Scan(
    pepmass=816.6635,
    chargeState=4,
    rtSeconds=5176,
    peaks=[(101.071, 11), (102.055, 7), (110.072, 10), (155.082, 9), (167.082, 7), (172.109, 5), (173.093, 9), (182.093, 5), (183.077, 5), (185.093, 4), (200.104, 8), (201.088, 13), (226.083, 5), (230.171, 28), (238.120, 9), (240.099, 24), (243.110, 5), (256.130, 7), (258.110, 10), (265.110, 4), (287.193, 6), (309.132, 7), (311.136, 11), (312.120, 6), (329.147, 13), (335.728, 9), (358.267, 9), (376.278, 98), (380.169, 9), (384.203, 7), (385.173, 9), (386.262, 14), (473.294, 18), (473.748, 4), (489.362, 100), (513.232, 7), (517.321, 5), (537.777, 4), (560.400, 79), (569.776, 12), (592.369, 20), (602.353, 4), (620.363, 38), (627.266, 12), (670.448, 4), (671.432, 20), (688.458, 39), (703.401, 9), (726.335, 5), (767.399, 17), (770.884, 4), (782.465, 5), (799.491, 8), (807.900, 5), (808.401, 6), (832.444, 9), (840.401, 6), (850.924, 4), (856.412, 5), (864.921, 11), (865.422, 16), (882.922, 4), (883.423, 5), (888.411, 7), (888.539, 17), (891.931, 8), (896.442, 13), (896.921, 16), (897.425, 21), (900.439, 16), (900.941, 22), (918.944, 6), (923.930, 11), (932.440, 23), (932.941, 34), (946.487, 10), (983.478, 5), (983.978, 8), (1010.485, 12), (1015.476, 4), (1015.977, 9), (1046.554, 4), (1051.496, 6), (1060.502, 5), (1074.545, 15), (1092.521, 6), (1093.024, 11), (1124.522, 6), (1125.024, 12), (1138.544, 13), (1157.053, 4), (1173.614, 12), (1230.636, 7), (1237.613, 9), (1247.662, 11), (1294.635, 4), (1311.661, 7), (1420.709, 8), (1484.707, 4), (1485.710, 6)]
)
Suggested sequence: [TMT6plex]-GVSFM[Oxidation]ENQVGW[Trp->Kynurenin]HGNAPSAEQAEQALK[TMT6plex]
Confidence: 90%
Mods: a TMT 6/10/11-plex tag on the N-terminus, oxidation on M5, oxidation to kynurenine on W11 and a TMT 6/10/11-plex tag on K26 | Elemental formula: C135[13C]8H221N37[15N]2O46S | Precursor error: +5.1 ppm | Explained intensity: 78% | Precursor neutral mass: 3262.625 Da | Order taken from the database: H12-N14, P16-E19, A21-E22
Assigned peaks: 489.362: y2; 376.278: y1; 560.400: y3; 688.458: y4; 620.363: b4; 932.941: b15^2 isotope; 230.171: cleaved tag; 240.099: int. EQ-18; 932.440: b15^2; 897.425: b14^2 isotope; 671.432: y4-17; 592.369: a4; 473.294: b3; 767.399: b5; 888.539: y6; 896.921: b14^2; 1074.545: b8-64; 386.262: b2; 329.147: int. AEQ; 1138.544: b8; 896.442: b6; 201.088: int. AE; 1010.485: b7; 1173.614: b9-64; 1125.024: b19^2 isotope; 311.136: int. AEQ-18; 923.930: b15-17^2; 101.071: imm(Q); 110.072: imm(H); 946.487: b7-64; 258.110: int. EQ; 238.120: int. APS-18; 832.444: b6-64; 1237.613: b9; 358.267: a2; 173.093: int. AE-28; 1015.977: b17-17^2; 385.173: int. PSAE; 703.401: b5-64; 380.169: int. HGNA; 200.104: int. QA; 1420.709: b11-64; 799.491: y5-18; 1230.636: b10-64; 102.055: imm(E); 513.232: int. PSAEQ; 167.082: int. PS-18; 256.130: int. APS; 309.132: int. HGN; 888.411: b14-17^2; 1051.496: b18-17^2; 287.193: b1; 1124.522: b19^2; 1485.710: b11 isotope; 172.109: int. QA-28; 183.077: int. AE-18; 243.110: int. NQ; 670.448: y4-18; 1294.635: b10; 1484.707: b11; 1015.476: b17-18^2; 602.353: b4-18; 185.093: int. PS

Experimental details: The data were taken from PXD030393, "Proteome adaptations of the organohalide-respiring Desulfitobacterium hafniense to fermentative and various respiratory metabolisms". Derived from Desulfitobacterium hafniense DCB-2. The sample: strain: DCB-2; material: cells; extract: OFF-Gel peptide fraction; fraction: 03. Proteins were subjected to digestion with trypsin. Setup: Orbitrap Fusion Lumos, HCD.